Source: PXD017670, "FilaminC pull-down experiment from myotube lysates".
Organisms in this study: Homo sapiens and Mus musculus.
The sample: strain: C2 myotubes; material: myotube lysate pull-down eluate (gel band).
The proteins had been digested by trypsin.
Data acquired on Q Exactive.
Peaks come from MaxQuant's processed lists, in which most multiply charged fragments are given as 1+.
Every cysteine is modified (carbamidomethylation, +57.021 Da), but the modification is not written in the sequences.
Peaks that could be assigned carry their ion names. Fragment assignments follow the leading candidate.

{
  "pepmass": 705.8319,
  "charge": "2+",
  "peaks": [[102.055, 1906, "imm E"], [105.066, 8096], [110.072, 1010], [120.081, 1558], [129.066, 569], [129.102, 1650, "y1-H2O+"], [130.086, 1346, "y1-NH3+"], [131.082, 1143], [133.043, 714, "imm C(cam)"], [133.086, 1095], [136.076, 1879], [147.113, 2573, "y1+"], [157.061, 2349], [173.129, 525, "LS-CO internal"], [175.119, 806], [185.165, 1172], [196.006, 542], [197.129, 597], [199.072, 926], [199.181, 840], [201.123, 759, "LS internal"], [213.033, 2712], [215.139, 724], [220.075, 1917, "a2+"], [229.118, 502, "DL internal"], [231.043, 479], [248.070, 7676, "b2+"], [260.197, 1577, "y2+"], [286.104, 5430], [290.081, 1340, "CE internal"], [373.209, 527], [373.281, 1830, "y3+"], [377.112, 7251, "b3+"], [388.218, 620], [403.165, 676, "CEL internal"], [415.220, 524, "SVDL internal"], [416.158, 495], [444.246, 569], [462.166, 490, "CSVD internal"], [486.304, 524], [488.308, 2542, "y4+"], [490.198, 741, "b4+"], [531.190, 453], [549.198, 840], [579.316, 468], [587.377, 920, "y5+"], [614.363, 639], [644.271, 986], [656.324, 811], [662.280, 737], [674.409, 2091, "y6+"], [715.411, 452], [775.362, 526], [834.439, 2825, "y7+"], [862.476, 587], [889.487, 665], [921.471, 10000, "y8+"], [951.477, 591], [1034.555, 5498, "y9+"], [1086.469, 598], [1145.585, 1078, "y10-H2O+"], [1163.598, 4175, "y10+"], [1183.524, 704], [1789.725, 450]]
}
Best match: SCELSCSVDLLK [0.99]
Formula: C57H99N15O22S2
Calculated monoisotopic mass: 1409.6531 Da
Precursor error: -2.7 ppm
Matched intensity: 59%
Protein: Filamin-A-interacting protein 1 (Filip1, Q9CS72)
Residues: 586-597
Species: Mus musculus
Stretches of unproven order: S1-C2